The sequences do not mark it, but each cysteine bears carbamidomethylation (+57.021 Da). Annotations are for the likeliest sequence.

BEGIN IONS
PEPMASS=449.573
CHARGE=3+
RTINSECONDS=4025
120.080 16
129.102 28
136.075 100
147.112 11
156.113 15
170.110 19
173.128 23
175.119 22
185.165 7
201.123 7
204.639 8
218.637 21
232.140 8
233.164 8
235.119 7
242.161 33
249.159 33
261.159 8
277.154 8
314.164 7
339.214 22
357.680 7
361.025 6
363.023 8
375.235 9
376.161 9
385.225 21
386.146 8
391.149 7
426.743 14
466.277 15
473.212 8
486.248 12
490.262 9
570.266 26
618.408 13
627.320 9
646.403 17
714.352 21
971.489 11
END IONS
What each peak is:
- y1, 175.119
- y3, 375.235
- y4, 490.262
- y5, 627.320
- y5^2+, 314.164
- y6, 714.352
- y6^2+, 357.680
- y9, 971.489
- y9^2+, 486.248
- b2, 277.154
- a2, 249.159
- imm Y, 136.075
Proposed peptide: YLVGSLSHDISR, 99%
PTMs: none; Calculated mass: 1345.6990 Da; Matched intensity: 39%; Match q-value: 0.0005; Protein match: Volume-regulated anion channel subunit LRRC8C (LRRC8C, Q8TDW0); Protein positions: 520-531; Organism: Homo sapiens; Observed mass: 1345.697 Da; Termini: one end was not made by the enzyme; Order not shown by the fragments: Y1-L2, G4-L6, I10-S11

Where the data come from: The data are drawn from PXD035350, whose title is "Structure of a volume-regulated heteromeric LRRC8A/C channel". Species in the dataset: Homo sapiens and Mus musculus. The protease here was trypsin. Instrument used: Orbitrap Exploris 480.